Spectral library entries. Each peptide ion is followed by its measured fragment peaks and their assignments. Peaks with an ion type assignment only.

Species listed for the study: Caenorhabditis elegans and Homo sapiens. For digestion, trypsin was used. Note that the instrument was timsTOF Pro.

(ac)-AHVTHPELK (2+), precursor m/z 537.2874
251.1130; 8 [b2],
260.2020; 6 [y2],
340.1860; 5 [internal PEL],
371.2270; 5 [y3-H2O],
398.6900; 13 [b7-H2O 2+],
433.2200; 4 [b4-H2O],
455.2300; 8 [b8-H2O 2+],
464.2300; 4 [b8 2+],
480.7690; 34 [y8 2+],
486.2910; 78 [y4],
560.2930; 7 [a5],
570.2830; 16 [b5-H2O],
588.2820; 12 [b5],
623.3470; 24 [y5],
724.3950; 88 [y6],
796.3710; 13 [b7-H2O],
805.4560; 9 [y7-H2O],
814.3830; 24 [b7],
823.4640; 100 [y7],
927.4730; 9 [b8],
960.5240; 5 [y8],
1073.5720; 80 [prec]
Probability correct: 85%